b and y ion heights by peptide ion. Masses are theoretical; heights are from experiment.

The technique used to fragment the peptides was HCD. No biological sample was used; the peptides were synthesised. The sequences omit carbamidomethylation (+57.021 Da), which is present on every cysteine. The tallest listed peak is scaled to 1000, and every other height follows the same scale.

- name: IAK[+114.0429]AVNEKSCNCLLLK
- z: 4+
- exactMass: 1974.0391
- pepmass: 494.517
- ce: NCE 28
M/Z	Relative intensity	label
147.113	380	y1
185.128	270	b2
187.144	30	y3++
214.137	60	b3++
249.655	40	b4++
260.197	360	y2
299.190	30	b5++
323.701	40	y5++
356.211	30	b6++
373.281	370	y3
405.877	20	b10+++
427.266	150	b3
443.891	50	b11+++
460.232	20	y11+++
486.365	260	y4
493.255	20	y12+++
497.234	50	b12+++
498.303	180	b4
504.254	30	y8++
528.296	20	b9++
568.302	210	y9++
597.372	80	b5
597.647	240	y14+++
608.311	70	b10++
621.326	450	y15+++
632.823	200	y10++
646.396	180	y5
665.333	110	b11++
689.844	1000	y11++
739.379	230	y12++
745.348	90	b12++
760.439	70	y6
774.897	380	y13++
801.890	60	b13++
840.457	40	b7
920.469	60	y7
1007.501	200	y8
1135.596	30	y9
$$$$

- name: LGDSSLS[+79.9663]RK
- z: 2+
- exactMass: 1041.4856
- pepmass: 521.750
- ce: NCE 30
M/Z	Relative intensity	label
147.113	200	y1
171.113	830	b2
286.140	1000	b3
303.214	190	y2
373.172	350	b4
379.184	130	y6++
436.697	130	y7++
460.204	110	b5
465.208	410	y8++
583.296	70	y4
670.328	120	y5
757.360	290	y6
872.387	160	y7
896.387	80	b8
929.409	370	y8
$$$$

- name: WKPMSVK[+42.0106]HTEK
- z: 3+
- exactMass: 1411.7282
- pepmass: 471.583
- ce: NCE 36
M/Z	Relative intensity	label
147.113	260	y1
257.635	20	y4++
276.155	100	y2
315.182	90	b2
342.687	50	y5++
377.203	310	y3
435.738	80	y7++
501.258	120	y8++
514.262	620	y4
549.784	340	y9++
569.297	40	b9++
613.832	40	y10++
684.367	560	y5
783.436	160	y6
870.468	1000	y7
1001.508	610	y8
1098.561	60	y9
$$$$

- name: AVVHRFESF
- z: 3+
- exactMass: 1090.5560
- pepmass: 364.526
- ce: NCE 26
M/Z	Relative intensity	label
166.086	780	y1
171.113	500	b2
253.118	150	y2
270.181	50	b3
282.174	80	b5++
355.708	110	b6++
407.240	50	b4
411.698	450	y6++
420.230	980	b7++
461.233	440	y7++
463.746	1000	b8++
510.767	190	y8++
563.341	60	b5
685.330	110	y5
822.389	140	y6
839.452	60	b7
$$$$